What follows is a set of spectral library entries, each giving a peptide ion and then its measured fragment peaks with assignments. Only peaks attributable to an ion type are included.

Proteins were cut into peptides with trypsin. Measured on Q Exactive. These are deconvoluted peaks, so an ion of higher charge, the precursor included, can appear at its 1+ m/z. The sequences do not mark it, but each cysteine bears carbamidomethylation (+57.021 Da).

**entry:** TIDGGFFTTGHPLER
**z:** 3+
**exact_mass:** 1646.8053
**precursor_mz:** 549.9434
1318.65:3 y12
1057.54:13 y9
910.47:13 y8
809.42:12 y7
708.38:11 y6
651.35:7 y5
514.30:24 y4
497.27:2 y4-17
377.14:5 internal DGGF
326.18:3 y5^2
304.16:2 y2
262.12:3 internal GGF
249.12:1 internal FT
231.11:2 internal FT-18
230.08:17 internal DGG
221.13:2 internal FT-28
215.14:10 b2
211.14:2 internal PL
197.13:2 b2-18
187.14:100 a2
183.15:2 internal PL-28
175.12:9 y1
173.05:3 internal DG
120.08:53 imm. F
110.07:8 imm. H
//
Chance of being right: 0.99

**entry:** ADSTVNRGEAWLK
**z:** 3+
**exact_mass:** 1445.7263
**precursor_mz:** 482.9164
1375.69:25 y12
1260.66:37 y11
1072.59:40 y9
1001.47:35 b10
973.51:23 y8
744.36:14 b7
679.84:9 y12-17^2
587.32:13 y10^2
274.10:10 b3
260.20:37 y2
256.09:16 b3-18
242.19:12 y2-18
187.07:51 b2
169.06:6 b2-18
159.09:93 imm. W
159.08:79 a2
147.11:92 y1
130.09:72 y1-17
129.10:100 y1-18
//
Chance of being right: 0.99

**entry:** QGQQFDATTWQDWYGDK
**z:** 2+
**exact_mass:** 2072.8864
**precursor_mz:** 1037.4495
1299.54:11 y10
1198.50:20 y9
1097.45:17 y8
1028.42:10 parent-18^2
783.32:10 y6
668.30:36 y5
572.24:19 b5-17
482.22:60 y4
425.17:45 b4-17
424.19:13 b4-18
319.16:43 y3
314.14:52 b3
297.12:100 b3-17
296.13:11 b3-18
257.12:14 internal QQ
186.09:35 b2
173.09:9 internal AT
169.06:13 b2-17
168.08:12 b2-18
159.09:26 imm. W
147.11:28 y1
136.08:29 imm. Y
130.09:21 y1-17
129.10:38 y1-18
120.08:24 imm. F
101.07:38 a1
//
Chance of being right: 0.99

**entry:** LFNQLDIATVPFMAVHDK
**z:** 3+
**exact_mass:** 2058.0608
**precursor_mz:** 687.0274
1144.58:7 y10
944.46:100 y8
847.41:15 y7
844.45:7 b7
731.37:15 b6
700.34:21 y6
683.33:7 internal PFMAVH
569.30:12 y5
546.27:6 internal PFMAV
503.26:7 b4
498.27:10 y4
486.23:4 b4-17
471.22:8 internal NQLD
447.21:11 internal PFMA
399.20:27 y3
381.19:4 y3-18
376.17:6 internal PFM
261.16:18 b2
253.09:12 internal HD
245.13:16 internal PF
243.11:17 internal NQ
233.16:30 a2
229.12:6 internal LD
217.13:20 internal PF-28
201.12:10 internal TV
197.13:5 internal VP
185.13:10 internal IA
173.13:4 internal TV-28
173.09:5 internal AT
157.13:10 internal IA-28
155.08:5 internal AT-18
147.11:14 y1
130.09:8 y1-17
129.10:13 y1-18
120.08:50 imm. F
110.07:12 imm. H
//
Chance of being right: 0.99

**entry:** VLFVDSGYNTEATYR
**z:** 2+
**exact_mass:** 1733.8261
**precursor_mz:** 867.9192
1522.66:7 y13
1276.54:43 y11
1259.52:3 y11-17
1161.52:25 y10
1074.49:21 y9
1017.46:10 y8
854.40:24 y7
740.35:9 y6
639.31:7 y5
510.27:12 y4
439.23:10 y3
362.17:13 internal FVD
360.23:36 b3
302.13:3 internal VDS
284.12:3 internal VDS-18
261.16:17 internal LF
247.14:15 internal FV
233.16:9 internal LF-28
219.15:39 internal FV-28
216.10:1 internal NT
215.10:2 internal VD
213.16:100 b2
203.07:3 internal DS
187.11:3 internal VD-28
185.16:80 a2
185.06:2 internal DS-18
175.12:8 y1
158.09:2 y1-17
136.08:10 imm. Y
120.08:78 imm. F
//
Chance of being right: 0.99

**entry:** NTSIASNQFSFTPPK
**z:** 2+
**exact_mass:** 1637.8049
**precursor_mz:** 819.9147
1223.58:15 y11
1152.55:8 y10
823.43:4 y7
676.36:4 y6
442.26:8 y4
398.20:14 b4-18
341.22:100 y3
303.13:6 b3
285.12:45 b3-18
244.16:26 y2
216.10:77 b2
201.12:10 internal SI
199.11:6 internal TP
199.07:14 b2-17
198.09:11 b2-18
188.10:19 a2
183.11:4 internal SI-18
173.13:17 internal SI-28
171.11:4 internal TP-28
159.08:4 internal AS
147.11:26 y1
130.09:15 y1-17
129.10:17 y1-18
120.08:16 imm. F
101.07:18 imm. Q
//
Chance of being right: 0.90